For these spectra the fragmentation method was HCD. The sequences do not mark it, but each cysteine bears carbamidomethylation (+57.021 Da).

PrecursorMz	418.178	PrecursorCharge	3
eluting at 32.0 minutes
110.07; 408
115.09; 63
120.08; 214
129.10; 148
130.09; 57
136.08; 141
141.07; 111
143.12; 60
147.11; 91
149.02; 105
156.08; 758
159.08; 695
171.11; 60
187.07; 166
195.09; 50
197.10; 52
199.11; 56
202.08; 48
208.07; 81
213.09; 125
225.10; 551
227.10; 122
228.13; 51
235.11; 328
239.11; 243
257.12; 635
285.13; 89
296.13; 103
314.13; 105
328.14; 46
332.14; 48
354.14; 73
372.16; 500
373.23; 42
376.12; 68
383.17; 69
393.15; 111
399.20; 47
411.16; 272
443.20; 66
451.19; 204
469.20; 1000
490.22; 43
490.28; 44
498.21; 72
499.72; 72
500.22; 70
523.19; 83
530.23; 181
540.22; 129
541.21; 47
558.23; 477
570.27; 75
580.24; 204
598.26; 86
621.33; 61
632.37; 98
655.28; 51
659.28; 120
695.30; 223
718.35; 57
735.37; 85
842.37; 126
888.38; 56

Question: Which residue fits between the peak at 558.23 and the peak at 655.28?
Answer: The gap amounts to 97.05; the matching residue is proline (P) at residue mass 97.05.

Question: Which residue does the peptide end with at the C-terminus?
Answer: Histidine, written H.

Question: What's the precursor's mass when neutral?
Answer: 1251.512 Da [(m/z − 1.00728) × 3].

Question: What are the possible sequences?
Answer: DASHFPEPDTH (0.99)

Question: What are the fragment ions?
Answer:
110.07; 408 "imm. H"
115.09; 63 "?"
120.08; 214 "imm. F"
129.10; 148 "?"
130.09; 57 "?"
136.08; 141 "?"
141.07; 111 "?"
143.12; 60 "?"
147.11; 91 "?"
149.02; 105 "?"
156.08; 758 "y1"
159.08; 695 "a2"
171.11; 60 "?"
187.07; 166 "b2"
195.09; 50 "?"
197.10; 52 "int(SH-CO)"
199.11; 56 "int(PE-CO)"
202.08; 48 "?"
208.07; 81 "?"
213.09; 125 "int(PD)"
225.10; 551 "int(SH)"
227.10; 122 "int(PE)"
228.13; 51 "?"
235.11; 328 "y4²⁺"
239.11; 243 "y2-H2O"
257.12; 635 "y2"
285.13; 89 "int(HF)"
296.13; 103 "int(ASH)"
314.13; 105 "int(PDT)"
328.14; 46 "b6²⁺"
332.14; 48 "?"
354.14; 73 "?"
372.16; 500 "int(SHF)"
373.23; 42 "?"
376.12; 68 "?"
383.17; 69 "a4"
393.15; 111 "b4-H2O"
399.20; 47 "?"
411.16; 272 "b4"
443.20; 66 "int(ASHF)"
451.19; 204 "y4-H2O"
469.20; 1000 "y4"
490.22; 43 "y8²⁺"
490.28; 44 "?"
498.21; 72 "?"
499.72; 72 "?"
500.22; 70 "?"
523.19; 83 "?"
530.23; 181 "a5"
540.22; 129 "b5-H2O"
541.21; 47 "?"
558.23; 477 "b5"
570.27; 75 "?"
580.24; 204 "y5-H2O"
598.26; 86 "?"
621.33; 61 "?"
632.37; 98 "?"
655.28; 51 "b6"
659.28; 120 "?"
695.30; 223 "y6"
718.35; 57 "?"
735.37; 85 "?"
842.37; 126 "y7"
888.38; 56 "?"

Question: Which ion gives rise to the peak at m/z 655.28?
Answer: m/z 655.28 is identified as b6, representing the first 6 residues (DASHFP), charge 1+.

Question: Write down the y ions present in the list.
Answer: y1, y2, y4, y6, y7 and y8.

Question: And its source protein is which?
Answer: Leucine-rich repeats and immunoglobulin-like domains protein 1 (LRIG1, Q96JA1), residues 878 to 888.

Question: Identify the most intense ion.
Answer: Identity of m/z 469.20: y4 - the last 4 residues (PDTH), charge 1+.